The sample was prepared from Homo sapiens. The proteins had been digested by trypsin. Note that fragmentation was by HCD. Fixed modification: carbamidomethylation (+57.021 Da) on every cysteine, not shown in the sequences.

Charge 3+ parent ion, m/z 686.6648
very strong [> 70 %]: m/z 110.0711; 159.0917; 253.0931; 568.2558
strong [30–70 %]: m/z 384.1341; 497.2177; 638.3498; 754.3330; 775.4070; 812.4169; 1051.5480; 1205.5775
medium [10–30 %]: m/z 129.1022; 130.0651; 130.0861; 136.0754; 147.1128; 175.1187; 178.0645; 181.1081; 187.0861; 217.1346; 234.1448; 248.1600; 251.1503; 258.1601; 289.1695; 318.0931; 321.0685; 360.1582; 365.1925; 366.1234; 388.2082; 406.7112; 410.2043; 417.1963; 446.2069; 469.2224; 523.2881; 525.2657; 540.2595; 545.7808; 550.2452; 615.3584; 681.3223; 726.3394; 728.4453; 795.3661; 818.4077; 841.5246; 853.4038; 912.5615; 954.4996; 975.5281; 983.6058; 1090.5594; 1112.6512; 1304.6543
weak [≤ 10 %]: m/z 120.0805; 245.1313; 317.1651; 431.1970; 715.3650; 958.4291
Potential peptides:
#1 HDMLAWVN[Deamidated]DSLHLNYTK [confident, 99%]
Mass error: +2.4 ppm | Bond coverage: 13 of 16 | Protein: Microtubule-associated protein RP/EB family member 3 (MAPRE3, Q9UPY8) | Location: 18-34 | Neutral mass: 2056.973 Da | Stretches of unproven order: H1-D2, S10-L11, N14-Y15
Peak annotations: {"159.09": "imm. W", "110.07": "imm. H", "568.26": "b5", "253.09": "b2", "1205.58": "y10", "754.33": "b6", "384.13": "b3", "497.22": "b4", "775.41": "y6", "638.35": "y5", "366.12": "b3-H2O", "129.10": "y1-H2O", "147.11": "y1", "525.27": "y4", "1304.65": "y11", "726.34": "a6", "130.09": "y1-NH3", "248.16": "y2", "975.53": "y8", "469.22": "a4", "251.15": "int LH", "360.16": "int DML", "1090.56": "y9", "136.08": "imm. Y", "853.40": "b7", "540.26": "a5", "388.21": "y6²⁺", "365.19": "int HLN", "550.25": "b5-H2O", "318.09": "int N[Deamidated]DS", "545.78": "y9²⁺", "245.13": "int ML", "431.20": "int DMLA"}